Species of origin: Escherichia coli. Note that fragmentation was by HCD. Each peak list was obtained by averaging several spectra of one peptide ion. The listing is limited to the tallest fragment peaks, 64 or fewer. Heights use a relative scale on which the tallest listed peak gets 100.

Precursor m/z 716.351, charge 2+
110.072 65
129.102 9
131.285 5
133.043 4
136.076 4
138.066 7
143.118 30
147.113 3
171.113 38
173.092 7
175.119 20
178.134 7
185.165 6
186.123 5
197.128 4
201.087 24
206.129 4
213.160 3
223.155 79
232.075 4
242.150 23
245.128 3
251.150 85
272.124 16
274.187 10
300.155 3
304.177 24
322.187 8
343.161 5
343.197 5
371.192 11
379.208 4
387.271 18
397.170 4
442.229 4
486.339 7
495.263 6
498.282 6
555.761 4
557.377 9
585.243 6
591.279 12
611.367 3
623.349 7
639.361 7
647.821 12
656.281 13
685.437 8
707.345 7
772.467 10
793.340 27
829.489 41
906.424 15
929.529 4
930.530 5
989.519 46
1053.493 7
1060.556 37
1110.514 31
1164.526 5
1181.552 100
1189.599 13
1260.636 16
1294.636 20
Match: HLAGFIHAC(+57.02)YSR - 99%
Mods: carbamidomethylation on C9
Chemical formula: C64H94N20O16S
Backbone bonds with an ion: 9 of 11
Residues the ladder does not order: C9-S11
Labelled peaks: 110.072 -> immonium H | 133.043 -> immonium C(cam) | 136.076 -> immonium Y | 175.119 -> y1 | 223.155 -> a2 | 232.075 -> internal AC(+57.02) | 242.150 -> internal LAG | 245.128 -> y2-NH3 | 251.150 -> b2 | 304.177 -> b3-H2O | 322.187 -> b3 | 379.208 -> b4 | 397.170 -> y6²⁺ | 555.761 -> y9²⁺ | 585.243 -> y4 | 591.279 -> y10²⁺ | 611.367 -> a6 | 639.361 -> b6 | 647.821 -> y11²⁺ | 656.281 -> y5 | 707.345 -> p-H2O²⁺ | 793.340 -> y6 | 906.424 -> y7 | 1053.493 -> y8 | 1110.514 -> y9 | 1164.526 -> y10-NH3 | 1181.552 -> y10 | 1294.636 -> y11